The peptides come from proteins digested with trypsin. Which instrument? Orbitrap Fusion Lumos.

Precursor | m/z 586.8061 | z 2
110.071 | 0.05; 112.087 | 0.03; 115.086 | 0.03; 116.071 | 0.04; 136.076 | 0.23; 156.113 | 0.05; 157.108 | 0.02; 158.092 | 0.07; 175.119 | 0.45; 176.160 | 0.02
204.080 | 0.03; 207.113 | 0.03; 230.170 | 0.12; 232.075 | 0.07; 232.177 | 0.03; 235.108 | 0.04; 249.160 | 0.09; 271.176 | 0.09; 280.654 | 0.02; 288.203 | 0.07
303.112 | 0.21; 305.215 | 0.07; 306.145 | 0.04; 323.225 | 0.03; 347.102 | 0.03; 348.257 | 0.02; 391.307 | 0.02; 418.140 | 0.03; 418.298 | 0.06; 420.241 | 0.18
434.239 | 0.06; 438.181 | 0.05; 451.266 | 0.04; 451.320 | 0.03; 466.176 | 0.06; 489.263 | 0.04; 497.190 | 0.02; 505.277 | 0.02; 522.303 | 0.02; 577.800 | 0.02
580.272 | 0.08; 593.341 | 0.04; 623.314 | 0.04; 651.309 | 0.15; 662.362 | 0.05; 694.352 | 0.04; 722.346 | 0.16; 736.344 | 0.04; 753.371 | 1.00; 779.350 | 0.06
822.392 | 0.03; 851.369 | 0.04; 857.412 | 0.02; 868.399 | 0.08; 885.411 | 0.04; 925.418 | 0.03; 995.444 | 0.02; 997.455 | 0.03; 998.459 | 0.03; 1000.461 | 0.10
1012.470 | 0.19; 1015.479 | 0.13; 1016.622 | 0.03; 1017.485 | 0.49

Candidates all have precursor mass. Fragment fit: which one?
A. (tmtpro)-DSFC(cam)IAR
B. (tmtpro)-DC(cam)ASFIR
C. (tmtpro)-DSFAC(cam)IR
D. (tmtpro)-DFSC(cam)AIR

B, sequence (tmtpro)-DC(cam)ASFIR. For the b and y ions, the match counts are 3 for A, 9 for B, 5 for C and 5 for D.

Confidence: 0.99
Labelled peaks: 112.087 imm(R-NH3); 157.108 y1-H2O+; 158.092 y1-NH3+; 175.119 y1+; 204.080 int(C(cam)A-CO); 207.113 int(SF-CO); 232.075 int(C(cam)A); 235.108 int(SF); 271.176 y2-NH3+; 288.203 y2+; 305.215 intact tag; 306.145 int(ASF); 420.241 b1+; 466.176 int(C(cam)ASF); 505.277 y4-NH3+; 522.303 y4+; 577.800 precursor-H2O++; 580.272 b2+; 593.341 y5+; 623.314 a3+; 651.309 b3+; 736.344 y6-NH3+; 753.371 y6+; 857.412 a5+; 885.411 b5+